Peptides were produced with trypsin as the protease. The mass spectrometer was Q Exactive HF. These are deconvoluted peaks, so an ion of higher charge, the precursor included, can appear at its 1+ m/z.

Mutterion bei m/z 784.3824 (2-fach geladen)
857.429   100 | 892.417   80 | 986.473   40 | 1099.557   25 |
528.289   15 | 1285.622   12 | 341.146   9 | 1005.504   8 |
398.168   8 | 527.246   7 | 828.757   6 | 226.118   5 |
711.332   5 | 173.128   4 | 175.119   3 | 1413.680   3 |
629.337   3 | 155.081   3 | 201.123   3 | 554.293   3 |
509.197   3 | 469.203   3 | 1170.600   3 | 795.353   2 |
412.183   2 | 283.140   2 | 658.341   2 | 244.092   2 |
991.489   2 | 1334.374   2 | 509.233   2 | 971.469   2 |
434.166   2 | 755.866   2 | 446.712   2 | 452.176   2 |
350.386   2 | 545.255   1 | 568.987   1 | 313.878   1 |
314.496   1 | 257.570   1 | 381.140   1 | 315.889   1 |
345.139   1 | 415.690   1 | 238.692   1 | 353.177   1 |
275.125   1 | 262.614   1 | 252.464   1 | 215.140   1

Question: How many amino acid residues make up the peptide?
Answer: Number of residues: 14.

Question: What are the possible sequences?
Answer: GPQDALEPMTPQQR - 99%

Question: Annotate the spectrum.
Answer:
- 155.081: b2
- 175.119: y1
- 226.118: internal-PQ
- 244.092: internal-QD
- 283.140: b3
- 341.146: internal-PQD
- 381.140: b4-NH3
- 398.168: b4
- 412.183: internal-PQDA
- 452.176: b5-NH3
- 469.203: b5
- 528.289: y4
- 629.337: y5
- 711.332: b7
- 755.866: y13++
- 857.429: y7
- 986.473: y8
- 1099.557: y9
- 1170.600: y10
- 1285.622: y11
- 1413.680: y12

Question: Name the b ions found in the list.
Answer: b2, b3, b4, b5 and b7.

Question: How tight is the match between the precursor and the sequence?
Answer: Theoretical m/z 784.3803; mass error +2.7 ppm.

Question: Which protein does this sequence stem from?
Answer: Zinc finger RNA binding protein 2 (Zfr2, E9Q5M4), residues 793 to 806 (shared; other genes: 1).

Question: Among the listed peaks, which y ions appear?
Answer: y1, y4, y5, y7, y8, y9, y10, y11, y12 and y13.